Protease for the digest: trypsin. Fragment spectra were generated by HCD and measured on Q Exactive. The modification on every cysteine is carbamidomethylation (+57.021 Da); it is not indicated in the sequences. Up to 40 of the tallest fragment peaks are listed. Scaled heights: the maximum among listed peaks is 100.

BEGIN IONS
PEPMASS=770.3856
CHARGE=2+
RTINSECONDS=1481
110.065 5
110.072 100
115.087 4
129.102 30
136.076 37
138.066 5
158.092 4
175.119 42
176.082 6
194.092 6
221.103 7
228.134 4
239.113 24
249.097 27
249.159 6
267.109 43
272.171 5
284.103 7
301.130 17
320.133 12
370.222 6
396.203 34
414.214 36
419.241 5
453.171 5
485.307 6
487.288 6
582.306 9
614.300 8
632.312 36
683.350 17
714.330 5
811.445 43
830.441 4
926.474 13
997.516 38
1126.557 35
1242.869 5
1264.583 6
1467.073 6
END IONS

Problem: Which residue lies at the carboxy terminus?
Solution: Arginine, symbol R.

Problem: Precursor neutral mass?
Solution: Evaluating 2 × (m/z − 1.00728) gives 1538.757 Da.

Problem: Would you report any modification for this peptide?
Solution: No modifications to list.

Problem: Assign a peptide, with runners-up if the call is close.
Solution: LYHEADKTYMLR
Match confidence: 99%

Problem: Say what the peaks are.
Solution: H immonium = 110.07 | y6 = 811.45 | int. HE = 267.11 | y1 = 175.12 | y8 = 997.52 | Y immonium = 136.08 | b3 = 414.21 | y10 2+ = 632.31 | y9 = 1126.56 | b3-H2O = 396.20 | int. HE-H2O = 249.10 | int. HE-CO = 239.11 | int. YH = 301.13 | y5 = 683.35 | y7 = 926.47 | y4 = 582.31 | b5 = 614.30 | a2 = 249.16 | y3 = 419.24 | int. HEAD = 453.17 | y1-NH3 = 158.09

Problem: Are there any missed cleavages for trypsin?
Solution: Missed after K7; count 1.

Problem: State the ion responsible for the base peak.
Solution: The peak at m/z 110.072 comes from H immonium, that is, the immonium ion of histidine.